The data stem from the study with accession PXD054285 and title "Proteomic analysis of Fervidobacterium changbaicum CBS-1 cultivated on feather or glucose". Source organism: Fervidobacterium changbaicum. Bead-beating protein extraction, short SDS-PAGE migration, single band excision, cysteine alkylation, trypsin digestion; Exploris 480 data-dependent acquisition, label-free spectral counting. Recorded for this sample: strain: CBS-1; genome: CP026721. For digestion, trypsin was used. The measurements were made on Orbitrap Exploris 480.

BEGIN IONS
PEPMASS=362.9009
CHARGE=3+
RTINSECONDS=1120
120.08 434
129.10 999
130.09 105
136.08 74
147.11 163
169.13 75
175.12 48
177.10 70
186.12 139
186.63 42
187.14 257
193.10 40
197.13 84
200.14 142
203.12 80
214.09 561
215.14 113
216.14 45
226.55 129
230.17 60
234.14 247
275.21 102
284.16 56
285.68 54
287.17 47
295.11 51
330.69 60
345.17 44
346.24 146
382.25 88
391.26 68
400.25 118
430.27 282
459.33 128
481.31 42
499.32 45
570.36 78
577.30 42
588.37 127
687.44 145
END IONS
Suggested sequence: GKTIVELAKK, confident
Mods: none | Formula: C49H91N13O14 | Backbone bonds with an ion: 8 of 9 | Source protein: DUF3798 domain-containing protein (CBS1_05965, A0ABX5QSL4) | Protein positions: 138-147 | Order taken from the database: G1-K2
Peak annotations:
* 129.10 = y1-H2O
* 130.09 = y1-NH3
* 147.11 = y1
* 186.12 = b2
* 230.17 = y4++
* 275.21 = y2
* 285.68 = y5-H2O++
* 287.17 = b3
* 346.24 = y3
* 382.25 = b4-H2O
* 400.25 = b4
* 459.33 = y4
* 481.31 = b5-H2O
* 499.32 = b5
* 570.36 = y5-H2O
* 588.37 = y5
* 687.44 = y6